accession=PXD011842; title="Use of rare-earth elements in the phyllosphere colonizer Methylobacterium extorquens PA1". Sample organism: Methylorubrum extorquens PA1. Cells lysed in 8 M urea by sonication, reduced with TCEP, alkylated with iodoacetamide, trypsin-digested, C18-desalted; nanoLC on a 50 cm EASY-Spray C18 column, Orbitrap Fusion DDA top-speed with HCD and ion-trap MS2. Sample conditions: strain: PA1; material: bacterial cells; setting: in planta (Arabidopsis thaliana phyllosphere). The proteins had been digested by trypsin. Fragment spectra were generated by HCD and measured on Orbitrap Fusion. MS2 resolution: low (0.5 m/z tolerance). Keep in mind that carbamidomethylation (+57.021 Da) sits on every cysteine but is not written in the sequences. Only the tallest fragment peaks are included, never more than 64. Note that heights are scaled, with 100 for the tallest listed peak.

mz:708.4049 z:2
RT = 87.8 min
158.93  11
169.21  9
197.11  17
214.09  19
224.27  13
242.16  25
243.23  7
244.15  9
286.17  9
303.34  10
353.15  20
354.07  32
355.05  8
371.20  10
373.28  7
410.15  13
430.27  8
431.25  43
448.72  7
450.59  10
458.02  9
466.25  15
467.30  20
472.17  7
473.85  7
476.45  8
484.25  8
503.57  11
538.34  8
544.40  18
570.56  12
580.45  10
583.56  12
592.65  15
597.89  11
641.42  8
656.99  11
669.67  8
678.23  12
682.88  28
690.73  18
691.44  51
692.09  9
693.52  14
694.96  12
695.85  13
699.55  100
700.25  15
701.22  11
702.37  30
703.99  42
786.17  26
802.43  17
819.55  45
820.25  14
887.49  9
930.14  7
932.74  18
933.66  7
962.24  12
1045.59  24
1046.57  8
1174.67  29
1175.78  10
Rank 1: QLELLQFIQQR - high
Modifications: none
Molecular formula: C64H106N18O18
Calculated monoisotopic mass: 1414.7932 Da
Mass error: +1.4 ppm
Explained intensity: 46%
Backbone bonds with an ion: 8 of 10
Organism: Methylorubrum extorquens
Neutral mass: 1414.795 Da
Peak labels: 214.09 a2 | 242.16 b2 | 286.17 y2-NH3 | 303.34 y2 | 353.15 b3-H2O | 371.20 b3 | 431.25 y3 | 466.25 b4-H2O | 467.30 b4-NH3 | 484.25 b4 | 544.40 y4 | 580.45 b5-NH3 | 691.44 y5 | 699.55 prec-H2O++ | 802.43 y6-NH3 | 819.55 y6 | 1045.59 y8 | 1046.57 y8 M+1 | 1174.67 y9 | 1175.78 y9 M+1